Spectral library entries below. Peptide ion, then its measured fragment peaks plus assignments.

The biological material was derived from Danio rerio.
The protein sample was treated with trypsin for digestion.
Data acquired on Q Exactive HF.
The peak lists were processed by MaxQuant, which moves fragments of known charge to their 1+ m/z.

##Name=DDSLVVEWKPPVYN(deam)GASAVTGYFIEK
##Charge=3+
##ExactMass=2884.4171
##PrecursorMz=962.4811
peak 201.12 / 8 int SL
peak 211.14 / 5
peak 215.14 / 14 int IE-CO
peak 217.08 / 4
peak 229.12 / 5 int VE
peak 231.06 / 7 b2
peak 233.13 / 3
peak 243.13 / 17 int IE
peak 258.14 / 9 y2-H2O
peak 294.18 / 5 int PPV
peak 300.08 / 17 b3-H2O
peak 315.18 / 9 int WK
peak 318.09 / 17 b3
peak 385.17 / 5
peak 405.21 / 4
peak 413.17 / 15 b4-H2O
peak 431.18 / 16 b4
peak 512.24 / 5 b5-H2O
peak 530.25 / 20 b5
peak 536.30 / 7 y4
peak 572.27 / 10 int PPVYN(deam)
peak 629.31 / 5 b6
peak 677.33 / 4
peak 678.32 / 3
peak 701.36 / 9
peak 722.34 / 4
peak 726.34 / 4
peak 756.38 / 13 y6
peak 758.36 / 4 b7
peak 778.39 / 5
peak 845.39 / 4
peak 849.05 / 8
peak 857.44 / 19 y7
peak 859.45 / 5
peak 935.49 / 3
peak 944.44 / 7 b8
peak 956.50 / 4 y8
peak 957.48 / 5
peak 971.51 / 6 y18 2+
peak 972.00 / 10
peak 1020.51 / 4
peak 1027.54 / 5 y9
peak 1114.56 / 10 y10
peak 1115.55 / 7
peak 1142.99 / 5
peak 1159.53 / 6
peak 1177.57 / 34
peak 1179.09 / 5
peak 1208.61 / 5
peak 1230.58 / 5
peak 1242.63 / 15 y12
peak 1249.59 / 5 b11-NH3
peak 1307.60 / 7
peak 1318.65 / 6
peak 1319.67 / 10 y24-NH3 2+
peak 1324.63 / 4
peak 1328.68 / 5
peak 1357.65 / 13 y13
peak 1520.71 / 6 y14
peak 1813.90 / 100 y17
peak 1815.89 / 8
peak 2381.04 / 22
peak 2542.10 / 16
peak 2543.11 / 60
Estimated probability: 99%